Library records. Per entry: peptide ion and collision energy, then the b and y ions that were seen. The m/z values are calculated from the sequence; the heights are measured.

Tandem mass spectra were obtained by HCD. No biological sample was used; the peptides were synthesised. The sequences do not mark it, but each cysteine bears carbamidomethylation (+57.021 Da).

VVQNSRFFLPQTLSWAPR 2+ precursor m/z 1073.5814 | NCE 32
175.119   11 <y1+>
199.144   2 <b2+>
272.172   32 <y2+>
327.203   10 <b3+>
343.209   14 <y3+>
529.288   10 <y4+>
616.320   10 <y5+>
684.379   21 <b6+>
729.404   4 <y6+>
809.946   5 <y13++>
831.447   6 <b7+>
853.462   6 <y14++>
902.481   10 <b15++>
978.516   12 <b8+>
1055.563   100 <y9+>
1091.600   52 <b9+>
1168.647   23 <y10+>
1315.716   15 <y11+>
1316.711   12 <b11+>
1462.784   20 <y12+>

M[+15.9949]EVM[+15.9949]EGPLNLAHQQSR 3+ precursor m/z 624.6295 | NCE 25
175.119   2 <y1+>
277.085   27 <b2+>
328.167   3 <y5++>
376.154   31 <b3+>
390.210   2 <y3+>
477.249   6 <y8++>
518.268   8 <y4+>
523.189   7 <b4+>
582.318   21 <y10++>
610.828   52 <y11++>
652.232   3 <b5+>
655.327   12 <y5+>
675.350   45 <y12++>
709.253   3 <b6+>
726.364   3 <y6+>
748.867   100 <y13++>
798.402   70 <y14++>
839.448   2 <y7+>
862.923   9 <y15++>
953.491   3 <y8+>

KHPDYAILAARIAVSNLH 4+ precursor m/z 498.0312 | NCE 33
156.077   100 <y1+>
235.622   1 <y4++>
239.624   2 <b4++>
266.161   14 <b2+>
269.161   11 <y2+>
285.156   1 <y5++>
321.156   4 <b5++>
356.674   16 <b6++>
383.204   2 <y3+>
388.900   1 <y11+++>
413.216   4 <b7++>
469.758   1 <b8++>
470.236   8 <y4+>
478.241   6 <b4+>
490.785   13 <y9++>
526.304   60 <y10++>
569.304   3 <y5+>
582.846   63 <y11++>
639.388   14 <y12++>
641.304   8 <b5+>
674.907   3 <y13++>
712.341   34 <b6+>
756.438   1 <y14++>
825.425   11 <b7+>
1051.601   1 <y10+>

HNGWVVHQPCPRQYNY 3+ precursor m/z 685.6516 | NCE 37
182.081   2 <y1+>
252.109   30 <b2+>
415.706   12 <b7++>
479.736   3 <b8++>
495.210   14 <b4+>
549.245   2 <y8++>
594.278   28 <b5+>
693.347   49 <b6+>
830.406   6 <b7+>
840.400   23 <y6+>
958.464   2 <b8+>
1000.431   9 <y7+>
1097.483   100 <y8+>
1225.542   10 <y9+>
1362.601   6 <y10+>
1461.669   2 <y11+>

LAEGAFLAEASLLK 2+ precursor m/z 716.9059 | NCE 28
147.113   27 <y1+>
185.128   86 <b2+>
260.197   13 <y2+>
314.171   23 <b3+>
373.281   10 <y3+>
442.230   15 <b5+>
460.313   14 <y4+>
589.298   29 <b6+>
624.845   25 <y12++>
660.393   28 <y6+>
702.382   13 <b7+>
731.430   92 <y7+>
844.514   85 <y8+>
991.582   100 <y9+>
1062.619   14 <y10+>
1119.641   55 <y11+>
1248.683   45 <y12+>

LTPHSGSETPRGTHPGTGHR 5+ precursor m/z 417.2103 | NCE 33
175.119   20 <y1+>
215.139   9 <b2+>
312.664   100 <y6++>
369.199   8 <y3+>
468.236   7 <y13+++>
470.247   22 <y4+>
497.247   8 <y14+++>
516.254   8 <y15+++>
527.268   49 <y5+>
545.265   33 <y16+++>
590.951   16 <y17+++>
590.955   16 <b18+++>
623.302   7 <y18+++>
624.321   23 <y6+>
637.329   4 <y12++>
773.877   10 <y15++>
817.393   11 <y16++>

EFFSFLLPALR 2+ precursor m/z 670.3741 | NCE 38
175.119   39 <y1+>
277.118   38 <b2+>
288.203   5 <y2+>
359.240   4 <y3+>
424.187   4 <b3+>
456.293   100 <y4+>
511.219   2 <b4+>
569.377   58 <y5+>
682.461   69 <y6+>
829.529   39 <y7+>
916.561   51 <y8+>
1063.630   26 <y9+>
1210.698   1 <y10+>

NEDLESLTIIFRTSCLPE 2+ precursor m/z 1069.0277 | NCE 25
244.093   3 <b2+>
245.113   100 <y2+>
358.197   11 <y3+>
359.120   7 <b3+>
472.204   4 <b4+>
601.246   9 <b5+>
688.278   4 <b6+>
801.362   8 <b7+>
862.409   20 <y7+>
890.433   4 <b15++>
902.410   4 <b8+>
946.975   10 <b16++>
947.485   4 <y16++>
1009.477   26 <y8+>
1015.494   7 <b9+>
1122.561   37 <y9+>
1128.578   3 <b10+>
1235.645   12 <y10+>
1336.693   25 <y11+>
1431.748   4 <b12+>
1449.777   3 <y12+>
1536.809   4 <y13+>
1892.942   8 <b16+>

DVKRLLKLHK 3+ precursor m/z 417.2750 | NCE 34
147.113   100 <y1+>
215.103   5 <b2+>
250.153   7 <b4++>
284.172   15 <y2+>
397.256   9 <y3+>
427.285   5 <b7++>
454.314   20 <y7++>
483.827   6 <b8++>
518.361   53 <y8++>
525.351   7 <y4+>
552.356   31 <b9++>
853.562   5 <b7+>
966.646   6 <b8+>

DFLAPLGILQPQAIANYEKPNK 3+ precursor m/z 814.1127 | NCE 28
147.113   2 <y1+>
261.156   3 <y2+>
263.103   19 <b2+>
358.208   5 <y3+>
376.187   28 <b3+>
447.224   13 <b4+>
486.303   2 <y4+>
686.865   6 <y12++>
807.436   3 <y14++>
863.978   2 <y15++>
892.489   10 <y16++>
949.031   4 <y17++>
963.489   2 <y8+>
997.557   100 <y18++>
1033.076   16 <y19++>
1089.618   4 <y20++>
1372.722   12 <y12+>

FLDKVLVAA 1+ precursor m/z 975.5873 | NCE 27
261.160   4 <b2+>
376.187   8 <b3+>
504.282   24 <b4+>
600.408   4 <y6+>
603.350   56 <b5+>
715.435   3 <y7+>
716.434   66 <b6+>
815.503   100 <b7+>
886.540   47 <b8+>

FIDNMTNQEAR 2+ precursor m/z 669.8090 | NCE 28
175.119   5 <y1+>
246.156   10 <y2+>
261.160   20 <b2+>
375.199   7 <y3+>
376.187   13 <b3+>
490.230   5 <b4+>
503.257   7 <y4+>
539.733   1 <y9++>
596.275   5 <y10++>
617.300   20 <y5+>
621.270   5 <b5+>
718.348   57 <y6+>
849.388   20 <y7+>
963.431   26 <y8+>
964.419   9 <b8+>
1078.458   100 <y9+>
1191.542   4 <y10+>

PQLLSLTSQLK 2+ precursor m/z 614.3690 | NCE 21
147.113   12 <y1+>
226.119   100 <b2+>
260.197   7 <y2+>
339.203   63 <b3+>
388.255   3 <y3+>
452.287   40 <b4+>
475.287   11 <y4+>
539.319   10 <b5+>
565.843   13 <y10++>
576.335   24 <y5+>
652.403   6 <b6+>
689.419   15 <y6+>
753.451   5 <b7+>
776.451   60 <y7+>
889.535   49 <y8+>
1002.619   83 <y9+>
1081.625   4 <b10+>
1130.678   6 <y10+>

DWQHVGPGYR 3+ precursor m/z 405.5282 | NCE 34
175.119   28 <y1+>
246.632   28 <y4++>
302.114   8 <b2+>
324.677   1 <y6++>
338.182   5 <y2+>
393.206   21 <y7++>
395.204   31 <y3+>
430.172   3 <b3+>
457.236   3 <y8++>
492.257   41 <y4+>
549.278   100 <y5+>
550.275   26 <y9++>
567.231   4 <b4+>
648.346   45 <y6+>
723.321   1 <b6+>
785.405   6 <y7+>
913.464   1 <y8+>